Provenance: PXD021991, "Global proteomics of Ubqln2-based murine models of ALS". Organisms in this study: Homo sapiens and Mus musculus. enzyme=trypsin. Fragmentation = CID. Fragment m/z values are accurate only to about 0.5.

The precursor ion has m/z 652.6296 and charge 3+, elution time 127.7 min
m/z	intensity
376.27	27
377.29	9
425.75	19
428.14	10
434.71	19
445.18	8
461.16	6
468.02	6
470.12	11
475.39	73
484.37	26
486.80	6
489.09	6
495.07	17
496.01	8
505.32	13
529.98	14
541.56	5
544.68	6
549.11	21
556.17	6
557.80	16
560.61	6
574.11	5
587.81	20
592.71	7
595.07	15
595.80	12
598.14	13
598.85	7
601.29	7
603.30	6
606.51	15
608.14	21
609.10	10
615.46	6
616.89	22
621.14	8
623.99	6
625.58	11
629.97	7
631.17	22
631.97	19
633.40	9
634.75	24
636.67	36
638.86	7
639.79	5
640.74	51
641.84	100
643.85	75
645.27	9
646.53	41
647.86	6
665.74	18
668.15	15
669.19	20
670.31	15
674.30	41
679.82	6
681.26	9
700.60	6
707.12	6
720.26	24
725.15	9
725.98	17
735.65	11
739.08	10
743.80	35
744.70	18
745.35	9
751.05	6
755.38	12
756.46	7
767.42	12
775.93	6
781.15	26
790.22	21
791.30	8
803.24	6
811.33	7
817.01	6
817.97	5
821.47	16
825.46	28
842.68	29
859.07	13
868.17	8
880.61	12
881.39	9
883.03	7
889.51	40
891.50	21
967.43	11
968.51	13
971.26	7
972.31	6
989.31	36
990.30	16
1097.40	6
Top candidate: [TMT6plex]-LYDVTFENAGM[Oxidation]YQC[Carbamidomethyl] (prob. 90%)
Error: +1.3 ppm
Intensity explained: 26%
Bond coverage: 10 of 13
Precursor neutral mass: 1954.867 Da
Peptide ends: one end was not made by the enzyme
Order not shown by the fragments: L1-D3, G10-M11
Annotated peaks:
y3+	470.12
b7++	549.11
b3-H2O+	603.30
b8++	606.51
b3+	621.14
b9++	641.84
precursor-H2O+++	646.53
y5+	674.30
b4+	720.26
b11++	743.80
b5+	821.47
b12++	825.46
y7+	859.07
b13++	889.51
b6+	968.51
b7+	1097.40